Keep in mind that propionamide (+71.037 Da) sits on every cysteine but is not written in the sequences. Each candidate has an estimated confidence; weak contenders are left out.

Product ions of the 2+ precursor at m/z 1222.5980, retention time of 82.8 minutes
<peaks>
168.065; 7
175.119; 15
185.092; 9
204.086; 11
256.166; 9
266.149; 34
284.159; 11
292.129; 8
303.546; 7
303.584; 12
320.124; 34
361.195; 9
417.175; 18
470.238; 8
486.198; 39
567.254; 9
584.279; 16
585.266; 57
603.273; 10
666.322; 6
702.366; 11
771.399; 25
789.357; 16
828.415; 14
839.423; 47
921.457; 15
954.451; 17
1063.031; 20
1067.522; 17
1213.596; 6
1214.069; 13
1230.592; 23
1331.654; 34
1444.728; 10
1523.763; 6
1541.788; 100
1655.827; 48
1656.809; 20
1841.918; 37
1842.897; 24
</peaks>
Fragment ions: 175.119 is y1, 361.195 is y2, 702.366 is y5, 839.423 is y6, 954.451 is y7, 1067.522 is y8, 1230.592 is y9, 1331.654 is y10, 666.322 is y10 2+, 1444.728 is y11, 1541.788 is y12, 771.399 is y12 2+, 1655.827 is y13, 828.415 is y13 2+, 1841.918 is y14, 921.457 is y14 2+, 1063.031 is y17 2+, 320.124 is b3, 417.175 is b4, 603.273 is b6, 789.357 is b7, 1523.763 is y12-H2O, 486.198 is b5-H2O, 585.266 is b6-H2O, 292.129 is a3, 1213.596 is precursor-H2O 2+, 1214.069 is precursor-NH3 2+, 185.092 is internal PS, 266.149 is internal PSV-H2O, 284.159 is internal PSV, 470.238 is internal PSVW, 584.279 is internal PSVWN
Top candidate: (fo)-GSFPSVWNPITYLDHNNLWR
ID confidence: highly likely
Modified residues: formylation on the N-terminus
Theoretical neutral mass: 2443.1709 Da
Mass error: +4.3 ppm
Bonds covered: 14 of 19
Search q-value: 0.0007
Source protein: Amine oxidase [flavin-containing] B (MAOB, P56560)
Location: 101-120
Observed mass: 2443.181 Da

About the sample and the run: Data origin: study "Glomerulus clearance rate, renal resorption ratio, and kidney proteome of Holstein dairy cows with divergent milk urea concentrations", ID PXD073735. Source species: Bos taurus. Experimental condition: strain: German Holstein; material: kidney cortex and medulla; medium: total mixed ration, 15% crude protein. Digested with trypsin. Data acquired on Q Exactive HF.